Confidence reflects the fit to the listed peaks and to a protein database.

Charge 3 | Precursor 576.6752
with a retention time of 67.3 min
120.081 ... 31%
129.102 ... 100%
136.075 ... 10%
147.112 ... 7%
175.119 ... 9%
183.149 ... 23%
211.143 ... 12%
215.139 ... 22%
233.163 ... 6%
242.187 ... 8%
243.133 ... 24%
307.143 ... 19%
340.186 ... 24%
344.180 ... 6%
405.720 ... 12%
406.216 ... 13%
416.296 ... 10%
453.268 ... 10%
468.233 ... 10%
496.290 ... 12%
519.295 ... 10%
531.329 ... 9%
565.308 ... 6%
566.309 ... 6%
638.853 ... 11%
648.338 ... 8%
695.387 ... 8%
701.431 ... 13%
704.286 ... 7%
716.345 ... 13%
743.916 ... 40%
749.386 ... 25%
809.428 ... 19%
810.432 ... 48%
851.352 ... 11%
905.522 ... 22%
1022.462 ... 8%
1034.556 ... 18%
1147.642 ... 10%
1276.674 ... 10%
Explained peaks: 175.12 = y1, 416.30 = y3, 531.33 = y4, 701.43 = y6, 905.52 = y8, 453.27 = y8 2+, 1034.56 = y9, 1147.64 = y10, 1276.67 = y11, 638.85 = y11 2+, 695.39 = y12 2+, 743.92 = y13 2+, 242.19 = b2, 648.34 = b12-NH3 2+, 340.19 = PLE internal, 120.08 = imm F
Best match: IKPLEIEGFGIDKLR, probability 0.99
Molecular formula: C80H134N20O22 | Theoretical neutral mass: 1726.9982 Da | Precursor error: +3.2 ppm | Explained intensity: 36% | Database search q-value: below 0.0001 | Measured neutral mass: 1727.004 Da

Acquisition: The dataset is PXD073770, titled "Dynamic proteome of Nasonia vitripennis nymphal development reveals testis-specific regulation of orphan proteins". The biological source of the sample is Nasonia vitripennis. The digestion used trypsin. Analysis was carried out on Q Exactive HF.